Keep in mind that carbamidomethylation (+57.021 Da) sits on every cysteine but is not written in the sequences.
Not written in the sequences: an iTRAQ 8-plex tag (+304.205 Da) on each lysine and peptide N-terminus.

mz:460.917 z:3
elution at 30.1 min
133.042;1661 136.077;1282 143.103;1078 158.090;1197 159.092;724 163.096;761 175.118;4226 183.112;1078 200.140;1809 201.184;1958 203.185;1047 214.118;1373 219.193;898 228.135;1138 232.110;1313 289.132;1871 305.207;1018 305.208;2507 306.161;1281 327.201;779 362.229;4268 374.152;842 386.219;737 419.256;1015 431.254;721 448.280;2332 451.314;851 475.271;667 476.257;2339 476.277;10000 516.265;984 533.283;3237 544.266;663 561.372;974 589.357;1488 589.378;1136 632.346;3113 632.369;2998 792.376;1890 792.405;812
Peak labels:
  175.118 y1
  306.161 y2
  533.283 y4
  632.346 y5
  792.376 y6
  362.229 b1
  476.277 b2
  589.357 b3
  158.090 y1-NH3
  289.132 y2-NH3
  516.265 y4-NH3
  448.280 a2
  561.372 a3
  200.140 internal NL-CO
  214.118 internal VN
  228.135 internal NL
  327.201 internal VNL
  133.042 imm C(cam)
  305.208 intact tag
Suggested sequence: GNLCVNLMR (0.99)
PTMs: only the fixed ones; Molecular formula: C50[13C]7H101N18[15N]O16S2; Calculated mass: 1379.7320 Da; Matched intensity: 66%; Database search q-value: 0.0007; Source protein: Adiponectin A (ADIA, A0A3B0IPC1); Neutral mass: 1379.729 Da; Stretches of unproven order: N6-L7

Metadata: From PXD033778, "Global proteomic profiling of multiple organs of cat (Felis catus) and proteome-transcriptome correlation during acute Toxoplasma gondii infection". Sample origin: Felis catus. Sample details: time: 7 days post-infection. Digestion enzyme: trypsin. Instrument used: TripleTOF 5600.